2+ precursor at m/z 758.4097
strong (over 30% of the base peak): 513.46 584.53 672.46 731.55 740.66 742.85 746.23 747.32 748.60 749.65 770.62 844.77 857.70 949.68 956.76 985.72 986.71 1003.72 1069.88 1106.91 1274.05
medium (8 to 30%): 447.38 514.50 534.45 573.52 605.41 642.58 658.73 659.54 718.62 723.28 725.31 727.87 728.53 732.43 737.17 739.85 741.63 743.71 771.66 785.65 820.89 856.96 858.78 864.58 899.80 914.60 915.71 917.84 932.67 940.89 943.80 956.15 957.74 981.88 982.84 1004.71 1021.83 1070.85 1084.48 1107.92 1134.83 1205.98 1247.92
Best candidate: NQGFIVSWAPQLR (prob. 99%)
Mods: none
Formula: C70H106N20O18
Calculated monoisotopic mass: 1514.7994 Da
Mass error: +3.6 ppm
Share of listed intensity explained: 44%
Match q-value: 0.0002
Observed mass: 1514.805 Da
Fragment annotation:
* 513.46 = y4
* 956.76 = y8
* 857.70 = y7
* 584.53 = y5
* 1003.72 = b9
* 749.65 = parent-H2O++
* 770.62 = y6
* 1274.05 = y11
* 1069.88 = y9
* 985.72 = b9-H2O
* 659.54 = b6
* 1070.85 = y9 iso1
* 957.74 = y8 iso1
* 858.78 = y7 iso1
* 932.67 = b8
* 915.71 = b8-NH3
* 514.50 = y4 iso1
* 914.60 = b8-H2O
* 642.58 = b6-NH3
* 1004.71 = b9 iso1
* 771.66 = y6 iso1
* 718.62 = a7
* 447.38 = b4
* 728.53 = b7-H2O

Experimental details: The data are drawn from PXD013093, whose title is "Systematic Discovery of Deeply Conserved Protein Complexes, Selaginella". Biological source: Selaginella moellendorffii. Experimental condition: run type: fraction series; material: green tissue; extract: native protein extract, size exclusion chromatography; fraction: SEC fraction 12. The digestion used trypsin. Note that the instrument was Orbitrap Fusion Lumos. Expect fragment mass errors of up to 0.5 m/z.